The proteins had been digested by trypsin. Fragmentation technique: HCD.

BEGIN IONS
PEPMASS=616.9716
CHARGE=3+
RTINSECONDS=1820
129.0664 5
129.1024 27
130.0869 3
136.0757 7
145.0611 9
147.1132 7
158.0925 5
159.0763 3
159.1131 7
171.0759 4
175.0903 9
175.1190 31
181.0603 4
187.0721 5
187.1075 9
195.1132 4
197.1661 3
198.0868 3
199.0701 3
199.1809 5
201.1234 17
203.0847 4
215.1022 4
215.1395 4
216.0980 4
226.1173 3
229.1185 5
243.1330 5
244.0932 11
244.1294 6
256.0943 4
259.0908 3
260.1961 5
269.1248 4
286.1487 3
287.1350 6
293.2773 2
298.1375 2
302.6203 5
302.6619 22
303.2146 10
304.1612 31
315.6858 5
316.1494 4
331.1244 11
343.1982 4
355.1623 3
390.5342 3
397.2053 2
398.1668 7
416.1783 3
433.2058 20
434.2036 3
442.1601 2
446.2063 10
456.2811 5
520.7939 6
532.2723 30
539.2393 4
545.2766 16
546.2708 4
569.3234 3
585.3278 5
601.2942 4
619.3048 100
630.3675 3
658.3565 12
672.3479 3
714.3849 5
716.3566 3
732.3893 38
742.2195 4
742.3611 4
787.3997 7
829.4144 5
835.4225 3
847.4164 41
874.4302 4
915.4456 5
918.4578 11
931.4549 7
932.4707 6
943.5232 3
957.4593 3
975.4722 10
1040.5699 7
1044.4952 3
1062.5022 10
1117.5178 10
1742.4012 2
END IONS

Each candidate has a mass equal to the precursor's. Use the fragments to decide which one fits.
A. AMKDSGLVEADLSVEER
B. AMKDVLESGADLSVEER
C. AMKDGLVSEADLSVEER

B, peptide AMKDVLESGADLSVEER. b and y ions that find a matching peak: 12 for A, 18 for B and 12 for C.

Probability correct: 0.99
Peaks accounted for:
175.1190: y1
304.1612: y2
433.2058: y3
532.2723: y4
619.3048: y5
732.3893: y6
847.4164: y7
918.4578: y8
975.4722: y9
1062.5022: y10
203.0847: b2
446.2063: b4
545.2766: b5
658.3565: b6
787.3997: b7
874.4302: b8
931.4549: b9
1117.5178: b11
158.0925: y1-NH3
286.1487: y2-H2O
287.1350: y2-NH3
416.1783: y3-NH3
601.2942: y5-H2O
714.3849: y6-H2O
957.4593: y9-H2O
1044.4952: y10-H2O
175.0903: a2
630.3675: a6
129.0664: int. GA
145.0611: int. SG
159.0763: int. AD-CO
159.1131: int. SV-CO
187.0721: int. AD
187.1075: int. SV
198.0868: int. SGA-H2O
201.1234: int. LS
215.1022: int. DV
215.1395: int. LE-CO
216.0980: int. SGA
229.1185: int. DL
243.1330: int. LE
244.0932: int. GAD
244.1294: int. KD
259.0908: int. EE
298.1375: int. DLS-H2O
316.1494: int. DLS
331.1244: int. SGAD
343.1982: int. KDV
456.2811: int. KDVL